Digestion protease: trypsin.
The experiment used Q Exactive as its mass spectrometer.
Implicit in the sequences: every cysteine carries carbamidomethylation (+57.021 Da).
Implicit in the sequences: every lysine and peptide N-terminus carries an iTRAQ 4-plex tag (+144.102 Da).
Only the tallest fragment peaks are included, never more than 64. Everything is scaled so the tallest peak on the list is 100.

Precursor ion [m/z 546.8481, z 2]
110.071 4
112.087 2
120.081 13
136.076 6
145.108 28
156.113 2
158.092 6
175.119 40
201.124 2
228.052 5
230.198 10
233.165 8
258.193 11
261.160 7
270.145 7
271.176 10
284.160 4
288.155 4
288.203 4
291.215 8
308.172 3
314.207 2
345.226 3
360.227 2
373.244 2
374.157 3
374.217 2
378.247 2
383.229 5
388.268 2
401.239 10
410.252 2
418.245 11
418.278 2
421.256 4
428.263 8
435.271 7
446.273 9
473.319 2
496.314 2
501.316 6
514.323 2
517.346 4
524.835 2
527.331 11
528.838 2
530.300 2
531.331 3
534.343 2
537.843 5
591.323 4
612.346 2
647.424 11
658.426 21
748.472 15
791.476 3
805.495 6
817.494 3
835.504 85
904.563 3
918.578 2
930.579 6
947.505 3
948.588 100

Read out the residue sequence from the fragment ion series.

The precursor at m/z 546.8481 with charge 2+ has a neutral mass of 1091.682 Da.

y fragments, read from the C-terminus, starting with one water and one proton (19.018):
y1 175.119: +156.101 = R
y2 288.203: +113.084 = L/I
y3 435.271: +147.068 = F
y5 647.424: +212.153 = a gap, perhaps L/I + V
y6 748.472: +101.048 = T
y7 835.504: +87.032 = S
Remainder from the last y ion to MH+: 257.18 = L/I with the terminal +144.10

b ladder, starting at 1.007 for a proton, read from the N-terminus:
b1 258.193: +257.186 = L/I with the terminal +144.10
b2 345.226: +87.033 = S
b3 446.273: +101.047 = T
b5 658.426: +212.153 = a gap, perhaps L/I + V
b6 805.495: +147.069 = F
b7 918.578: +113.083 = L/I
From the last b ion to the whole peptide (MH+, less water): 156.10 = R

So far the sequence reads LST(212.153 Da)FLR, with masses in place of the unread parts. L is written for L/I.

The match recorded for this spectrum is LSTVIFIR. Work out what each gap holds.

VI accounts for the 212.153 gap (calc. 212.152).
Total: 1091.682 Da calculated, 1091.682 Da from the precursor.

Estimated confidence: 0.99
Interpreted peaks: 835.50 (y7) | 175.12 (y1) | 145.11 (tag ion) | 658.43 (b5) | 748.47 (y6) | 120.08 (immonium F) | 258.19 (b1) | 647.42 (y5) | 418.25 (y3-NH3) | 527.33 (b4-H2O) | 271.18 (y2-NH3) | 230.20 (a1) | 401.24 (internal STVI) | 446.27 (b3) | 428.26 (b3-H2O) | 233.17 (internal IF-CO) | 261.16 (internal IF) | 270.15 (internal STV-H2O) | 435.27 (y3) | 158.09 (y1-NH3) | 805.50 (b6) | 537.84 (precursor-H2O 2+) | 288.20 (y2) | 288.16 (internal STV) | 531.33 (y4-NH3) | 817.49 (y7-H2O) | 345.23 (b2) | 314.21 (internal TVI) | 201.12 (internal TV) | 418.28 (a3) | 918.58 (b7) | 360.23 (internal VIF) | 112.09 (immonium R-NH3)